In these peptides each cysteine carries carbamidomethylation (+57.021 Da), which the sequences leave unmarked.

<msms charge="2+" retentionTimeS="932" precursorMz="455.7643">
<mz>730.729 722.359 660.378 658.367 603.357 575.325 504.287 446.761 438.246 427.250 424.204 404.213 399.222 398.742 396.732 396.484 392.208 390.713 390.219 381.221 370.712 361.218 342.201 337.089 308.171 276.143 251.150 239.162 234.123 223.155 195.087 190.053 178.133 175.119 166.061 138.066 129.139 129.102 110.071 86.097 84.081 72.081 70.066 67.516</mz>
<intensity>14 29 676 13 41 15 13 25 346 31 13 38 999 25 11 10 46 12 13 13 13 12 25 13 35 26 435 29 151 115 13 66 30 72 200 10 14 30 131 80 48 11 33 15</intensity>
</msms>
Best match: LHGK[+114.0429]SVR, very strong
Modified residues: a diglycine remnant of ubiquitin on K4; Molecular formula: C38H67N15O11; Mass error: -0.4 ppm; Explained intensity: 67%; Cleavages seen: 5 of 6; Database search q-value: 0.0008; Protein: Polypyrimidine tract-binding protein 1 (Ptbp1, P17225); Residues the ladder does not order: S5-V6
Ion assignments: Imm-V = 72.081, Imm-L/I = 86.097, Imm-H = 110.071, y1 = 175.119, int. HG = 195.087, a2 = 223.155, b2 = 251.150, b3 = 308.171, y3 = 361.218, y6-H2O++ = 390.219, y6-NH3++ = 390.713, y6++ = 399.222, precursor-H2O++ = 446.761, y4 = 603.357, y5 = 660.378

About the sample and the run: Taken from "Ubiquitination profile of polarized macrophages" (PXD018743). The biological source of the sample is Mus musculus. Conditions of this sample: material: macrophages; treatment: vehicle (PBS); extract: K-ε-GG ubiquitin remnant peptide enrichment. Proteolytic enzyme: trypsin. MS instrument: Q Exactive | fragmentation: HCD.